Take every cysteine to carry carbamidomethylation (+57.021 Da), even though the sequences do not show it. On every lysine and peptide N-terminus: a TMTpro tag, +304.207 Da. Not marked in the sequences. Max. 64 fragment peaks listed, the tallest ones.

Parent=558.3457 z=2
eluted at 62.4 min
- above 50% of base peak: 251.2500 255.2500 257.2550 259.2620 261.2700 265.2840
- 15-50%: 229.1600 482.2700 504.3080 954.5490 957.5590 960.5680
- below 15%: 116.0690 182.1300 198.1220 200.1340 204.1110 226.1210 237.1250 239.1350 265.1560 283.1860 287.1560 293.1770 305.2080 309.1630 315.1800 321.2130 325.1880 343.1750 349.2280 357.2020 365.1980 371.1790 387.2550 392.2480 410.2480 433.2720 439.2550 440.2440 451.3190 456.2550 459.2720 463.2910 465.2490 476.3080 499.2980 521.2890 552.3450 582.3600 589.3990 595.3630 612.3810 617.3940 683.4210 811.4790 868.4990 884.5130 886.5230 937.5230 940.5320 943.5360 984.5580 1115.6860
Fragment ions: 499.2980: y4; 612.3810: y5 +L; 683.4210: y6 +A; 433.2720: b1 +Q; 504.3080: b2 +A; 617.3940: b3 +L; 482.2700: y4-17; 589.3990: a3; 1115.6860: precursor
Likeliest peptide: QALPQVR [85%]
Molecular formula: C43[13C]7H87N13[15N]2O13 | Intensity explained: 9% | Cleavages seen: 3 of 6 | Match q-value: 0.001 | Precursor neutral mass: 1114.677 Da | Order not fixed by the main ion series: P4-R7

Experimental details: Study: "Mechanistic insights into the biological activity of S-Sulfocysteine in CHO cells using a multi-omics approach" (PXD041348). The analysed material came from Cricetulus griseus. Conditions of this sample: run type: fraction series; strain: CHO-K1 GS; material: cells; extract: tryptic peptides, high pH reversed-phase fraction; fraction: fraction 3. Protein cleavage by trypsin. Measured on timsTOF Pro.